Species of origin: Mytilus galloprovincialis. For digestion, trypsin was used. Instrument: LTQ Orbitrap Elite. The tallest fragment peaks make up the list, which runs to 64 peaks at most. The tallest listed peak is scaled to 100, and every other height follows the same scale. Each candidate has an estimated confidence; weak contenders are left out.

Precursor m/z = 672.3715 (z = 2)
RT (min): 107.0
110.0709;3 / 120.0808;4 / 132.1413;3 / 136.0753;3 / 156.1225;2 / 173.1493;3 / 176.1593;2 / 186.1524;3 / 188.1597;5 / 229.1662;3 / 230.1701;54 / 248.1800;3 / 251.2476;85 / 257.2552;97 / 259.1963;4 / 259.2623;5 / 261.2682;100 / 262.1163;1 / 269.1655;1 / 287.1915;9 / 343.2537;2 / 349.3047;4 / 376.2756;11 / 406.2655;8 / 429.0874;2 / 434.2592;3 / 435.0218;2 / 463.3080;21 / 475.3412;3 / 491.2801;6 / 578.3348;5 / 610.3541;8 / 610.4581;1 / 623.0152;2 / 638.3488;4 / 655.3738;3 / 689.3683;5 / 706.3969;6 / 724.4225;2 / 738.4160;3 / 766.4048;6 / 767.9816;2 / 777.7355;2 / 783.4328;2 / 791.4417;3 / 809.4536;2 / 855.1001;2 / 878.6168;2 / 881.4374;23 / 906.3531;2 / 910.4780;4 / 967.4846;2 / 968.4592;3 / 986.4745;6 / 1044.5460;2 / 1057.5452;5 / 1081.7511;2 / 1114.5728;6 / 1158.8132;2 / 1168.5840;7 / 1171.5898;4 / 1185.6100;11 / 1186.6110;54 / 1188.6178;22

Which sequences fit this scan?
(+229.16)-GFGFQDSK(+229.16)
Confidence: 99%
Other contenders: n/a

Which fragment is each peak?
[(120.0808, "F immonium"), (230.1701, "whole tag"), (259.1963, "a1+"), (287.1915, "b1+"), (376.2756, "y1+"), (406.2655, "a2+"), (434.2592, "b2+"), (463.3080, "y2+"), (491.2801, "b3+"), (578.3348, "y3+"), (610.3541, "a4+"), (638.3488, "b4+"), (689.3683, "y4-NH3+"), (706.3969, "y4+"), (738.4160, "a5+"), (766.4048, "b5+"), (881.4374, "b6+"), (910.4780, "y6+"), (968.4592, "b7+"), (1057.5452, "y7+")]